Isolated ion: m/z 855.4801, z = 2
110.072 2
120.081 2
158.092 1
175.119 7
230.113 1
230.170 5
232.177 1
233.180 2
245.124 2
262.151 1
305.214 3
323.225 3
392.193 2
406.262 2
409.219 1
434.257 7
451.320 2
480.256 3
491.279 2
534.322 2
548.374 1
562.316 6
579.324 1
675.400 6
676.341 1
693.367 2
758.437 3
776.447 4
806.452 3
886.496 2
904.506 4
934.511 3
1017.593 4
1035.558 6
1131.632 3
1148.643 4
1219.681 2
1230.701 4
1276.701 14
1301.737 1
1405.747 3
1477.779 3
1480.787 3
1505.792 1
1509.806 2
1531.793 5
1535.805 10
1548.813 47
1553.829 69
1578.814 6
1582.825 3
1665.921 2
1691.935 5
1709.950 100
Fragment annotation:
175.119,y1
262.151,y2
409.219,y3
480.256,y4
579.324,y5
693.367,y6
806.452,y7
934.511,y8
1035.558,y9
1148.643,y10
1219.681,y11
1276.701,y12
434.257,b1
491.279,b2
562.316,b3
675.400,b4
776.447,b5
904.506,b6
1017.593,b7
1131.632,b8
1230.701,b9
1301.737,b10
158.092,y1-NH3
245.124,y2-NH3
392.193,y3-NH3
676.341,y6-NH3
758.437,b5-H2O
886.496,b6-H2O
406.262,a1
534.322,a3
1709.950,parent
120.081,imm F
305.214,intact tag
Rank 1: [+304.2071]-EGALTQLNVAFSR
Confidence: 0.99
Close rivals: nothing close
Elemental formula: C69[13C]7H125N19[15N]2O23
Calculated monoisotopic mass: 1708.9433 Da
Error: +1.4 ppm
Matched intensity: 54%
Bond coverage: 12 of 12
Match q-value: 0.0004
Protein: NADPH--cytochrome P450 reductase (LOC103048009, A0A9F2WD62)
Location: 587-599
Precursor neutral mass: 1708.946 Da
Residues the ladder does not order: none

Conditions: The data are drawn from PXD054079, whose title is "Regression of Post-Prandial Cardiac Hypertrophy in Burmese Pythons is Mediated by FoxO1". The sample was prepared from Python bivittatus. Recorded for this sample: material: heart ventricle tissue; mixed: pooled feeding timepoints (TMT multiplex). For digestion, trypsin was used. MS/MS acquired on Q Exactive HF-X. Fragment m/z values are singly charged equivalents where a charge could be assigned, and as recorded otherwise.